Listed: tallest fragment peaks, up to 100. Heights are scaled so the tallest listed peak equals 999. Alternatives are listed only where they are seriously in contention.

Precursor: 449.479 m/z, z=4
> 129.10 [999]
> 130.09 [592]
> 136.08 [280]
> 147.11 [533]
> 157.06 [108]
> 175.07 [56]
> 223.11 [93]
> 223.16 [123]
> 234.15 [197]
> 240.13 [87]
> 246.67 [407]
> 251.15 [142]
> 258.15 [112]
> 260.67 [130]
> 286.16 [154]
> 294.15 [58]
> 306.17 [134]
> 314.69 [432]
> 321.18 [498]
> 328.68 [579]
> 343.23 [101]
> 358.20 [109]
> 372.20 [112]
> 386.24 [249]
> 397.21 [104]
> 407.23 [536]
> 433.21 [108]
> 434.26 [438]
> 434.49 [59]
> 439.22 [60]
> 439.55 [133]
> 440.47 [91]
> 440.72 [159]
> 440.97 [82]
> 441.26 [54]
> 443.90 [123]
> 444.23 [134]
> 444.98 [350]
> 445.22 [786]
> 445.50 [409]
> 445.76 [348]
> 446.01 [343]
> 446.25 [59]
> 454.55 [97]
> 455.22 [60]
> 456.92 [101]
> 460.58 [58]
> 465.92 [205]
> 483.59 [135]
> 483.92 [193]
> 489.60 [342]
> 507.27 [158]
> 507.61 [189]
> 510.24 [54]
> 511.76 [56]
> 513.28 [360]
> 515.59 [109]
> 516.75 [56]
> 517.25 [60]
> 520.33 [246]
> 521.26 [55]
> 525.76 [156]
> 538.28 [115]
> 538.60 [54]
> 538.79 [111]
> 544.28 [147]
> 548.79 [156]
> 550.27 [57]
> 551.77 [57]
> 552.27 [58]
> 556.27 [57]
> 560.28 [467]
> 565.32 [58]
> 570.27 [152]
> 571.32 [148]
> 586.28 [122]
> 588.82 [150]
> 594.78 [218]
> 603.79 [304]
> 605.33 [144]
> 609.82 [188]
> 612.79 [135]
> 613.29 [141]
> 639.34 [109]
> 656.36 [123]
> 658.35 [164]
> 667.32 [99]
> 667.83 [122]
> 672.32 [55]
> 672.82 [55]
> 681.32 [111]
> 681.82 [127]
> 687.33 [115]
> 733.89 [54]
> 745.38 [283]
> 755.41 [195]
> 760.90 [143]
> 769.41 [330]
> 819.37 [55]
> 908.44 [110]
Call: KRFSHSGSYSSHISSK
Chance of being right: 99%
Elemental formula: C77H119N25O25 | Intensity explained: 48%
Identified fragments:
- 147.11: y1
- 234.15: y2
- 321.18: y3
- 434.26: y4
- 571.32: y5
- 286.16: y5^2
- 658.35: y6
- 745.38: y7
- 908.44: y8
- 570.27: y11^2
- 455.22: y13^3
- 556.27: y15^3
- 656.36: b5
- 328.68: b5^2
- 372.20: b6^2
- 444.23: b8^2
- 525.76: b9^2
- 612.79: b11^2
- 681.32: b12^2
- 454.55: b12^3
- 521.26: b14^3
- 550.27: b15^3
- 129.10: y1-H2O
- 130.09: y1-NH3
- 251.15: b4-H2O^2
- 639.34: b5-NH3
- 516.75: b9-H2O^2
- 517.25: b9-NH3^2
- 560.28: b10-H2O^2
- 603.79: b11-H2O^2
- 672.32: b12-H2O^2
- 444.98: precursor-H2O^4
- 445.22: precursor-NH3^4
- 157.06: int. SS-H2O
- 175.07: int. SS
- 136.08: imm. Y
- 613.29: b11^2 13C
- 672.82: b12-H2O^2 13C
- 681.82: b12^2 13C

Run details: The sample was prepared from Homo sapiens. Peptides were generated by digestion with trypsin. The peptide ions were fragmented by HCD.